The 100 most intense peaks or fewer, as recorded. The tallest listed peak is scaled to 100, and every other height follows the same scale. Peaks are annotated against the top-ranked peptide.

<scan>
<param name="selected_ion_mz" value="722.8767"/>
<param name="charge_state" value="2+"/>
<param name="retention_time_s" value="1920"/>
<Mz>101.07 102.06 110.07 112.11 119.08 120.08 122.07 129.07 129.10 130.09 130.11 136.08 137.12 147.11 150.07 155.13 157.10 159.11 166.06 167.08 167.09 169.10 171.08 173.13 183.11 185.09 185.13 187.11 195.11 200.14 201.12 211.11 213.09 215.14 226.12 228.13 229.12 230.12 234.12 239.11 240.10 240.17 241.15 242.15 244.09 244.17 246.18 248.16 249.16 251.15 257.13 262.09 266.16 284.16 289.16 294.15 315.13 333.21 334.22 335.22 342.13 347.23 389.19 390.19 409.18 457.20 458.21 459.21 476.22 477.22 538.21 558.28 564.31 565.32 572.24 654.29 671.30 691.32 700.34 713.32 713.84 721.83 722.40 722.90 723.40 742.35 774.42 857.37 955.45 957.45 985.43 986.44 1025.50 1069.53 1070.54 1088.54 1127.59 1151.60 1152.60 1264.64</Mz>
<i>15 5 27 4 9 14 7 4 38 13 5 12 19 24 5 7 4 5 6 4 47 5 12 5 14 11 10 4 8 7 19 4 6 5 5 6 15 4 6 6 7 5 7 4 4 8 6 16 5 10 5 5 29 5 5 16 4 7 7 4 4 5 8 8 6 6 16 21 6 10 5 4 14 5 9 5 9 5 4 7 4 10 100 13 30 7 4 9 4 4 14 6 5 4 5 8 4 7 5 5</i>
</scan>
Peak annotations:
y(1) +K: 147.11
y(2) +T: 248.16
y(3) +V: 347.23
y(7): 774.42
y(10) +DYV: 1151.60
b(2) +H(cam)V: 294.15
b(3) +D: 409.18
b(4) +Y: 572.24
b(5) +V: 671.30
b(6) +A: 742.35
b(7) +D: 857.37
b(8) +Q: 985.43
y(1)-H2O: 129.10
y(1)-NH3: 130.09
a(1): 167.09
a(2): 266.16
int ADQ: 315.13
imm. Q: 101.07
imm. H: 110.07
imm. Y: 136.08
y(1)-H2O isotope: 130.11
y(2) isotope: 249.16
b(8) isotope: 986.44
y(10) isotope: 1152.60
Candidate peptides:
1. H(cam)VDYVADQIVTK, probability 0.50
2. (cam)-HVDYVADQIVTK, probability 0.20
Positional isomers that this scan does not fully resolve.

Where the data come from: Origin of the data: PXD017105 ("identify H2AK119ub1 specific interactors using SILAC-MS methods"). Sample from Homo sapiens. Recorded for this sample: strain: HEK293T; material: nuclear extract pull-down; extract: mononucleosome pull-down, in-gel digest; bait: H2AK119ub1 mononucleosome and unmodified H2A mononucleosome mixed. Peptides were generated by digestion with trypsin. The instrument in this experiment was Q Exactive; ions were fragmented by HCD.